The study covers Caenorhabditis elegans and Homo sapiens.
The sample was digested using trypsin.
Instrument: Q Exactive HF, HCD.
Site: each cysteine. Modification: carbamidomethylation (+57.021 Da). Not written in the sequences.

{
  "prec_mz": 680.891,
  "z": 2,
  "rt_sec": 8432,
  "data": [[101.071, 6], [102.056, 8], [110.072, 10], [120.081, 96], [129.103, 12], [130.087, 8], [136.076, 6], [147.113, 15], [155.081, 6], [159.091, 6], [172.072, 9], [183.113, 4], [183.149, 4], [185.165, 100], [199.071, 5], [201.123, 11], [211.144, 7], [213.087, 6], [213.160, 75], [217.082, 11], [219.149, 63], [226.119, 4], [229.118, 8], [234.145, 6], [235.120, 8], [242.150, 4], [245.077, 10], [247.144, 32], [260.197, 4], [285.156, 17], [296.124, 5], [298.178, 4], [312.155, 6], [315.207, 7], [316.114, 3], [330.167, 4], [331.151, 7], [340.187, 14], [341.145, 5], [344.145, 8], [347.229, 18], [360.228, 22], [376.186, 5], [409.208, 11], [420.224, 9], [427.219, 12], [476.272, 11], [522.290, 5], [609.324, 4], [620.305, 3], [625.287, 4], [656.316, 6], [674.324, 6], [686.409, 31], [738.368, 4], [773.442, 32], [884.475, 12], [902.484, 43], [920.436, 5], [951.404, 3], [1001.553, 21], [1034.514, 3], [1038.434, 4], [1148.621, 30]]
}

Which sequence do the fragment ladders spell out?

The precursor is at m/z 680.891, its charge is 2+, and its neutral mass is 1359.767 Da.

In the y series, reading runs from the C-terminus and begins at water plus a proton (19.018):
y1 147.113: +128.095 = K
y2 260.197: +113.084 = L/I
y3 347.229: +87.032 = S
y4 476.272: +129.043 = E
y6 686.409: +210.137 = possibly L/I + P
y7 773.442: +87.033 = S
y8 902.484: +129.042 = E
y9 1001.553: +99.069 = V
y10 1148.621: +147.068 = F
How far from the last y ion to MH+? 212.15 = possibly L/I + V

b fragments, read from the N-terminus, starting with one proton (1.007):
b2 213.160: +212.153 = possibly L/I + V
b3 360.228: +147.068 = F

Partial sequence: [212.153]FVES[210.137]ESLK. L is written for L/I.

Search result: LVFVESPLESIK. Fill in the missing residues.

212.153: LV, 212.152 by calculation
210.137: PL, 210.137 by calculation
Calculated mass 1359.765 Da; observed 1359.767 Da.

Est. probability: 99%
Peaks accounted for: {"147.11": "y1", "260.20": "y2", "347.23": "y3", "476.27": "y4", "686.41": "y6", "773.44": "y7", "902.48": "y8", "1001.55": "y9", "1148.62": "y10", "213.16": "b2", "360.23": "b3", "129.10": "y1-H2O", "130.09": "y1-NH3", "884.48": "y8-H2O", "185.17": "a2", "183.11": "internal SI-H2O", "183.15": "internal PL-CO", "199.07": "internal ES-H2O", "201.12": "internal SI", "211.14": "internal PL", "217.08": "internal ES", "219.15": "internal VF-CO", "229.12": "internal VE", "247.14": "internal VF", "298.18": "internal SPL", "312.16": "internal LES-H2O", "330.17": "internal LES", "340.19": "internal PLE", "376.19": "internal FVE", "427.22": "internal ESPL", "102.06": "immonium E", "120.08": "immonium F"}